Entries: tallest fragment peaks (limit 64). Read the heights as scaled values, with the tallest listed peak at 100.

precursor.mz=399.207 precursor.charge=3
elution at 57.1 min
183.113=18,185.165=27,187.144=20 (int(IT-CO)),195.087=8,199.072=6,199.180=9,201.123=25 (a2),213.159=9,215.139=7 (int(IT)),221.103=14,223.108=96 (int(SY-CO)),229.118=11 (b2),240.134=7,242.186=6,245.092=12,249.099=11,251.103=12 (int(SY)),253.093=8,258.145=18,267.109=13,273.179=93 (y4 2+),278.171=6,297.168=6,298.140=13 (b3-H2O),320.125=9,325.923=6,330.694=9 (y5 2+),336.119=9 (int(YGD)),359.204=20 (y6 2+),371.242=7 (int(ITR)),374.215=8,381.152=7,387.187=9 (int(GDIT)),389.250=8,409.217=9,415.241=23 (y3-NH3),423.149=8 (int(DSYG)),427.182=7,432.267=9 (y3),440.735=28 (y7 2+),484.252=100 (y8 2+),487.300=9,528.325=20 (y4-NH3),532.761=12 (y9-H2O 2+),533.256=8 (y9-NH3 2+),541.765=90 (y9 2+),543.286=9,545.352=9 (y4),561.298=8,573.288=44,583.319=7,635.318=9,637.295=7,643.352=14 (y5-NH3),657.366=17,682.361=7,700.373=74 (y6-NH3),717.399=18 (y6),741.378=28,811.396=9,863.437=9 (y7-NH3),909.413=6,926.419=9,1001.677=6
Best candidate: IDSYGDITRR, very high, 99%
Modified residues: none
Molecular formula: C50H82N16O18
Explained intensity: 65%
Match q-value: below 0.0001
From protein: Carbon-nitrogen hydrolase family protein (CT1510, Q8KCB4)
Residues: 278-287
Species: Chlorobaculum tepidum
Residues the ladder does not order: T8-R10

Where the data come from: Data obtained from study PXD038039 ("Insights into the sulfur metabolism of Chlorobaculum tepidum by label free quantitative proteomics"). Sampled organism(s): Chlorobaculum tepidum TLS. Recorded for this sample: material: whole cell lysate; time: 40 hours post incubation. Cleaved with trypsin. The spectra were recorded with HCD fragmentation.